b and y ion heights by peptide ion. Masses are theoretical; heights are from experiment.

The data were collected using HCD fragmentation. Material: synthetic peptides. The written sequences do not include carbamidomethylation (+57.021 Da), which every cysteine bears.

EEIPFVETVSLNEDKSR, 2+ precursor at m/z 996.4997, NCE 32
175.119|60 = y(1)+;
259.092|537 = b(2)+;
262.151|62 = y(2)+;
372.177|119 = b(3)+;
390.246|167 = y(3)+;
469.229|19 = b(4)+;
505.273|49 = y(4)+;
616.298|40 = b(5)+;
634.315|42 = y(5)+;
639.320|26 = y(11)++;
688.854|136 = y(12)++;
715.366|45 = b(6)+;
748.358|139 = y(6)+;
762.389|56 = y(13)++;
810.915|999 = y(14)++;
844.409|20 = b(7)+;
861.442|114 = y(7)+;
867.457|112 = y(15)++;
945.456|18 = b(8)+;
948.474|548 = y(8)+;
1047.543|210 = y(9)+;
1131.557|28 = b(10)+;
1148.591|369 = y(10)+;
1277.633|546 = y(11)+;
1376.702|240 = y(12)+;
1523.770|98 = y(13)+;
1620.823|414 = y(14)+

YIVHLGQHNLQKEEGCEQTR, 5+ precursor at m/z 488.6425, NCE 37
175.119|935 = y(1)+;
276.167|819 = y(2)+;
277.155|442 = b(2)+;
404.225|999 = y(3)+;
474.756|86 = b(8)++;
513.282|70 = b(4)+;
531.778|246 = b(9)++;
533.268|952 = y(4)+;
568.754|154 = y(9)++;
652.349|141 = b(11)++;
679.327|103 = b(17)+++;
689.325|89 = y(11)++;
693.298|287 = y(5)+;
746.346|111 = y(12)++;
750.320|761 = y(6)+;
811.446|117 = b(7)+;
879.362|561 = y(7)+;
907.416|84 = y(15)++;
963.958|86 = y(16)++;
1008.405|478 = y(8)+;
1136.500|291 = y(9)+;
1264.559|83 = y(10)+

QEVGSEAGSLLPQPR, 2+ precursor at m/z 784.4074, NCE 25
175.119|96 = y(1)+;
258.108|352 = b(2)+;
272.172|288 = y(2)+;
357.177|282 = b(3)+;
497.283|999 = y(4)+;
610.367|433 = y(5)+;
630.273|93 = b(6)+;
655.857|98 = y(13)++;
810.483|160 = y(7)+;
867.505|742 = y(8)+;
938.542|321 = y(9)+;
1067.584|237 = y(10)+;
1071.532|118 = b(11)+;
1211.638|547 = y(12)+;
1310.706|190 = y(13)+

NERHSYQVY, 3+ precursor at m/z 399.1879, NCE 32
182.081|999 = y(1)+;
269.130|78 = b(4)++;
312.646|310 = b(5)++;
394.178|217 = b(6)++;
400.194|119 = b(3)+;
458.207|264 = b(7)++;
537.253|188 = b(4)+;
624.285|307 = b(5)+;
787.348|425 = b(6)+;
915.407|117 = b(7)+

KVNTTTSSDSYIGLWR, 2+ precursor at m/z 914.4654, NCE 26
175.119|246 = y(1)+;
228.171|265 = b(2)+;
342.214|128 = b(3)+;
361.198|269 = y(2)+;
443.261|249 = b(4)+;
531.304|633 = y(4)+;
544.309|292 = b(5)+;
644.388|239 = y(5)+;
645.357|201 = b(6)+;
732.389|88 = b(7)+;
807.451|90 = y(6)+;
894.483|894 = y(7)+;
934.448|659 = b(9)+;
1009.510|296 = y(8)+;
1096.542|505 = y(9)+;
1183.574|848 = y(10)+;
1284.622|999 = y(11)+;
1297.627|256 = b(12)+;
1385.670|554 = y(12)+;
1486.717|350 = y(13)+;
1600.760|430 = y(14)+

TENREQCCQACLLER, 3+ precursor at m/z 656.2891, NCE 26
175.119|138 = y(1)+;
231.098|274 = b(2)+;
304.162|171 = y(2)+;
345.684|111 = y(5)++;
379.675|38 = b(6)++;
381.202|40 = y(6)++;
417.246|253 = y(3)+;
459.690|189 = b(7)++;
501.242|125 = b(4)+;
525.247|140 = y(8)++;
530.330|266 = y(4)+;
539.706|145 = b(8)++;
603.735|327 = b(9)++;
605.262|140 = y(9)++;
630.284|174 = b(5)+;
639.254|379 = b(10)++;
690.360|981 = y(5)+;
758.343|454 = b(6)+;
761.397|999 = y(6)+;
811.863|109 = y(12)++;
868.885|689 = y(13)++;
889.456|366 = y(7)+;
918.373|261 = b(7)+;
933.406|57 = y(14)++;
1049.487|198 = y(8)+;
1078.404|90 = b(8)+;
1206.463|49 = b(9)+;
1277.500|33 = b(10)+

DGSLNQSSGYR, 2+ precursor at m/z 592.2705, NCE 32
173.056|124 = b(2)+;
175.119|82 = y(1)+;
260.088|445 = b(3)+;
338.182|37 = y(2)+;
349.167|6 = y(6)++;
373.172|24 = b(4)+;
395.204|133 = y(3)+;
406.188|23 = y(7)++;
462.730|16 = y(8)++;
482.236|264 = y(4)+;
487.215|42 = b(5)+;
506.246|4 = y(9)++;
569.268|716 = y(5)+;
615.273|22 = b(6)+;
697.326|498 = y(6)+;
702.305|6 = b(7)+;
811.369|999 = y(7)+;
924.453|166 = y(8)+;
1011.485|34 = y(9)+

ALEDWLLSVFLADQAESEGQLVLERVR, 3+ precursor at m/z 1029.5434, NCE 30
175.119|105 = y(1)+;
185.128|225 = b(2)+;
274.187|9 = y(2)+;
314.171|84 = b(3)+;
429.198|143 = b(4)+;
430.288|40 = y(3)+;
535.327|15 = y(9)++;
615.277|188 = b(5)+;
643.365|37 = y(11)++;
728.361|185 = b(6)+;
743.405|11 = y(13)++;
807.434|220 = y(14)++;
841.445|65 = b(7)+;
864.947|47 = y(15)++;
900.466|111 = y(16)++;
928.477|10 = b(8)+;
957.008|98 = y(17)++;
1030.542|999 = y(18)++;
1069.648|31 = y(9)+;
1080.076|93 = y(19)++;
1123.592|286 = y(20)++;
1236.677|108 = y(22)++;
1285.722|12 = y(11)+;
1329.716|23 = y(23)++

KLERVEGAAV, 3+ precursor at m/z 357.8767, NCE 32
118.086|999 = y(1)+;
189.123|144 = y(2)+;
378.224|93 = b(6)++;
406.735|271 = b(7)++;
442.253|299 = b(8)++;
477.772|35 = b(9)++;
527.330|130 = b(4)+;
626.398|46 = b(5)+;
701.394|127 = y(7)+;
812.462|333 = b(7)+;
883.500|521 = b(8)+

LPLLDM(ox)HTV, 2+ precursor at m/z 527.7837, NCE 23
118.086|10 = y(1)+;
211.144|170 = b(2)+;
219.134|62 = y(2)+;
324.228|98 = b(3)+;
356.193|18 = y(3)+;
418.720|39 = b(7)++;
422.715|72 = y(7)++;
437.312|47 = b(4)+;
469.244|251 = b(8)++;
471.242|999 = y(8)++;
503.228|74 = y(4)+;
552.339|66 = b(5)+;
618.255|139 = y(5)+;
699.375|14 = b(6)+;
731.339|157 = y(6)+;
836.433|61 = b(7)+;
844.423|225 = y(7)+;
941.476|107 = y(8)+